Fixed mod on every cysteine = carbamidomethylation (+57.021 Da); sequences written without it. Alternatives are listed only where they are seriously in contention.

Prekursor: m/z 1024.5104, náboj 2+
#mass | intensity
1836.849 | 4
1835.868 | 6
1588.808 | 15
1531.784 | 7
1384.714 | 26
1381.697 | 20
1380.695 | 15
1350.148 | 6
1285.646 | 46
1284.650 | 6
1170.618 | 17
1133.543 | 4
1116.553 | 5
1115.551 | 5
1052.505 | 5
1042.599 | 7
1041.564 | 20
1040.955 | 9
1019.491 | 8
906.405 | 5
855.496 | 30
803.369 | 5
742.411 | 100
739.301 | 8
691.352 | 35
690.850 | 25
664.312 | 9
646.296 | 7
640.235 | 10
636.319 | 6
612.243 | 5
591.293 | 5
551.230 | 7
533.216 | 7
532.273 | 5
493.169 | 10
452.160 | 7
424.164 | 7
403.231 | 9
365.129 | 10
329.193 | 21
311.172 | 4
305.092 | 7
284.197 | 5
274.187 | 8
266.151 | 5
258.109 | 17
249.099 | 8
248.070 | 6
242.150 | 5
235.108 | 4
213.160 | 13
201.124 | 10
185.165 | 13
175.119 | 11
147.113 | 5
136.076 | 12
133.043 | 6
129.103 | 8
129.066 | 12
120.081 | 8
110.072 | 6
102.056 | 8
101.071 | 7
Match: VLSCGFVDEWLPLEEVR, 99%
PTMs: only the fixed ones
Theoretical neutral mass: 2047.0085 Da
Explained intensity: 51%
Bonds covered: 12 of 16
Protein: Extended synaptotagmin-1 (ESYT1, A0A8V1A0A0)
Observed mass: 2047.006 Da
Order not fixed by the main ion series: V1-L2, S3-C4, E9-W10, P12-L13
Fragment ions:
- y1, 175.119
- y2, 274.187
- y3, 403.231
- y4, 532.273
- y6, 742.411
- y7, 855.496
- y9, 1170.618
- y10, 1285.646
- y11, 1384.714
- y12, 1531.784
- y13, 1588.808
- y15, 1835.868
- b2, 213.160
- b6, 664.312
- a2, 185.165
- a6, 636.319
- internal LS, 201.124
- internal SC, 248.070
- internal SCG, 305.092
- internal CGF, 365.129
- internal SCGF, 452.160
- immonium E, 102.056
- immonium F, 120.081
- immonium C(cam), 133.043

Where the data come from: Sample details: organism: Gallus gallus; fraction: high-pH fraction 7. Digested with trypsin. Run on Q Exactive, fragmented with HCD.